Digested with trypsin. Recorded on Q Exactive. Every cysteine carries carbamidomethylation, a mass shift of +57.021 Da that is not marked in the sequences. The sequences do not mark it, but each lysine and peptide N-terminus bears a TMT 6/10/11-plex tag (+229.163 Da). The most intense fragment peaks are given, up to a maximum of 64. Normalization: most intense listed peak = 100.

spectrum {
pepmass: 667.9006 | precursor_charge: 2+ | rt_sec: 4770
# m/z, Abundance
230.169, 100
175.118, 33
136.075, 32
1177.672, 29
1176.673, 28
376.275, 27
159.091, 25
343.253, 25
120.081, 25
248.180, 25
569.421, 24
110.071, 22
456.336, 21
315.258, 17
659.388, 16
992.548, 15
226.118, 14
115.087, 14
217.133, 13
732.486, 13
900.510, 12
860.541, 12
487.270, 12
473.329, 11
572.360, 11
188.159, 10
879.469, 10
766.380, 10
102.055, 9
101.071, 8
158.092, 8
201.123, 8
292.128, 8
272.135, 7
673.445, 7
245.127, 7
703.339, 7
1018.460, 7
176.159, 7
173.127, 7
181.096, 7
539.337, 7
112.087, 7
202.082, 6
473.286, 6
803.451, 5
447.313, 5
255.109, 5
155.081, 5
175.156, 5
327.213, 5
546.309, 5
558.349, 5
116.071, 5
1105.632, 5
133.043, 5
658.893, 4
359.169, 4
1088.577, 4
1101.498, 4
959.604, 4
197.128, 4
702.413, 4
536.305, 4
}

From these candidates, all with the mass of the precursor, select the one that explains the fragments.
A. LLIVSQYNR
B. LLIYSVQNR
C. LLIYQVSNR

Result: C, LLIYQVSNR.

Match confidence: almost certain
Peak annotations:
y1 175.118
y6 766.380
y7 879.469
y8 992.548
b1 343.253
b2 456.336
b3 569.421
b4 732.486
b5 860.541
b6 959.604
y1-NH3 158.092
y2-NH3 272.135
y3-NH3 359.169
a1 315.258
prec-H2O++ 658.893
prec-NH3++ 659.388
immonium Q 101.071
immonium R-NH3 112.087
immonium Y 136.075
tag ion 230.169